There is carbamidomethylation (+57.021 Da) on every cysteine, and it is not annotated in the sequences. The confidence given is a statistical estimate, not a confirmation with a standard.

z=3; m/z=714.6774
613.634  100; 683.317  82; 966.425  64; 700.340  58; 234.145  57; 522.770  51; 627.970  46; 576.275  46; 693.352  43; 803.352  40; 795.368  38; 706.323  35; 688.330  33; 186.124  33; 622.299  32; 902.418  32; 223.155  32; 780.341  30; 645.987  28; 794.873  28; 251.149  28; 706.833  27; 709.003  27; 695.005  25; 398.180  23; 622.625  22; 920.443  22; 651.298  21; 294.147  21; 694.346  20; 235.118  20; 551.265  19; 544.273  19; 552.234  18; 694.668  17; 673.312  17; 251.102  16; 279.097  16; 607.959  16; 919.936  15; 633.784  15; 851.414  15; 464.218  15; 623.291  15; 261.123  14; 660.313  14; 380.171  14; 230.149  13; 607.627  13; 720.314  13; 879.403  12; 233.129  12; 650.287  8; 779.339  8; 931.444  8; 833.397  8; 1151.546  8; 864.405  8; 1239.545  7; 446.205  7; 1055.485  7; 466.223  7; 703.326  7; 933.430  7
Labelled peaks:
* 234.145 = y2
* 466.223 = y8^2+
* 522.770 = y9^2+
* 551.265 = y5
* 613.634 = y16^3+
* 645.987 = y17^3+
* 673.312 = y12^2+
* 688.330 = y6
* 709.003 = precursor-17^3+
* 794.873 = y14^2+
* 795.368 = y14^2+ isotope
* 803.352 = y7
* 851.414 = y15^2+
* 919.936 = y16^2+
* 920.443 = y16^2+ isotope
* 931.444 = y8
* 966.425 = b8-17
Candidates: {"(carb)-YPHIKDGEDLKDHSTESK": "confident, 99%"}
Modifications: carbamylation on the N-terminus; Chemical formula: C91H140N26O34; Theoretical neutral mass: 2141.0025 Da; Explained intensity: 36%; From protein: LIM domain and actin-binding protein 1 (LIMA1, Q9UHB6); Protein positions: 142-159; Order taken from the database: K5-D6, G7-D9, S14-E16, S17-K18

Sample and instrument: The sample analysed here came from Homo sapiens. Conditions of this sample: strain: LoVo. Proteins were proteolysed with trypsin. The technique used to fragment the peptides was HCD.